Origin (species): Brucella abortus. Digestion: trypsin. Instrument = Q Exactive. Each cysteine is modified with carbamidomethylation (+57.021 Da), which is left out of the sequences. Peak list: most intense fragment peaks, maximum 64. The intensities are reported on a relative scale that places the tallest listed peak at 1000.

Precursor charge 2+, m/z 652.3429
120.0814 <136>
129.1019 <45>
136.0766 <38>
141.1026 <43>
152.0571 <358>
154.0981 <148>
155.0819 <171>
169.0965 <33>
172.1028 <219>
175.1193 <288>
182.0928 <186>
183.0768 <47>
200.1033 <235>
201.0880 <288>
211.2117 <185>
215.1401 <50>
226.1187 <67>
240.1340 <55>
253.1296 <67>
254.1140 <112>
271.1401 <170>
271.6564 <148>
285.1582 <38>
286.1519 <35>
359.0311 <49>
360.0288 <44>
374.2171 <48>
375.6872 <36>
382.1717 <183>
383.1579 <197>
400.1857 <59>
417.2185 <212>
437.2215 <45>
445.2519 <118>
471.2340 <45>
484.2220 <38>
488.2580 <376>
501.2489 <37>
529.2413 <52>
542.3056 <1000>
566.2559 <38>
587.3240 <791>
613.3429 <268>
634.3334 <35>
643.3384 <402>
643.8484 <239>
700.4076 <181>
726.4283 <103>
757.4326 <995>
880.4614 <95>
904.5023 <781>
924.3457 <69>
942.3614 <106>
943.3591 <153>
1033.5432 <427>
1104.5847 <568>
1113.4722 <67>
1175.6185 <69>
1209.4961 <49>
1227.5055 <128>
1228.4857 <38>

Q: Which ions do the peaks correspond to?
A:
175.1193: y1
417.2185: y4
488.2580: y5
587.3240: y6
700.4076: y7
757.4326: y8
904.5023: y9
1033.5432: y10
1104.5847: y11
1175.6185: y12
200.1033: b2
271.1401: b3
400.1857: b4
286.1519: y2-NH3
471.2340: y5-NH3
182.0928: b2-H2O
183.0768: b2-NH3
253.1296: b3-H2O
254.1140: b3-NH3
382.1717: b4-H2O
383.1579: b4-NH3
529.2413: b5-H2O
643.3384: prec-H2O^2+
201.0880: int. AE
285.1582: int. VAGG
120.0814: Imm-F

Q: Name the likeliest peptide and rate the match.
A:
#1 QAAEFGIVAGGQR, probability 0.99

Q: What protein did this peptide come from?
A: Hypothetical branched-chain amino acid ABC transporter, periplasmic amino acid-binding protein (BruAb2_0280, Q579H0), residues 237 to 249.

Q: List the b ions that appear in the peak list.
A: b2, b3 and b4.

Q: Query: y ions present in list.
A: y1, y4, y5, y6, y7, y8, y9, y10, y11 and y12.

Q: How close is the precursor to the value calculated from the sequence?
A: Expected m/z 652.3413; deviation +2.5 ppm.